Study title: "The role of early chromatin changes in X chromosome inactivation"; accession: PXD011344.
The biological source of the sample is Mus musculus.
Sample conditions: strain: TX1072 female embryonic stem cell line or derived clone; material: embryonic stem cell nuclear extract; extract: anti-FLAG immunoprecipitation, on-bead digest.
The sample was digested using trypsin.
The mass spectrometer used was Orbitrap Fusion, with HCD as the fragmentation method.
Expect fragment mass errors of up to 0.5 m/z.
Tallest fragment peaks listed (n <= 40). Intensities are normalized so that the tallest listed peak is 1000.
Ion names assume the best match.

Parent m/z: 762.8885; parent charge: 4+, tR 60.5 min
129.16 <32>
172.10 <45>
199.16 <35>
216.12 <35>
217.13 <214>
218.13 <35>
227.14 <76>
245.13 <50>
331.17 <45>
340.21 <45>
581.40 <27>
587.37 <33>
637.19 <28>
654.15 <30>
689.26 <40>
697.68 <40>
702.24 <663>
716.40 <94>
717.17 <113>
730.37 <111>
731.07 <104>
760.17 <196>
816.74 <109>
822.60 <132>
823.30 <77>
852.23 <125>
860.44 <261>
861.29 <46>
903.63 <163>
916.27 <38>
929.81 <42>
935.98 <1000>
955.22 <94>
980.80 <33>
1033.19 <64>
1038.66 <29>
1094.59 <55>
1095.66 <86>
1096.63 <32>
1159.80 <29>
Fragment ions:
587.37,y5
716.40,y14(2+)
760.17,y15(2+)
816.74,y16(2+)
852.23,y17(2+)
916.27,y18(2+)
980.80,y19(2+)
654.15,y19(3+)
1095.66,y21(2+)
731.07,y21(3+)
1159.80,y22(2+)
822.60,y23(3+)
860.44,y24(3+)
245.13,b2
227.14,b2-H2O
217.13,a2
Plausible peptides:
- MLPELFQDDEKAISPTSATSSGRTPLTR (prob. 90%)
Modified residues: none; Molecular formula: C130H214N36O46S; Monoisotopic mass: 3047.5234 Da; Precursor error: +0.5 ppm; Source protein: Unconventional myosin-Va (Myo5a, Q99104); Location: 587-614; Organism: Mus musculus; Order not fixed by the main ion series: M1-L2, P3-E4, P15-R23, T24-R28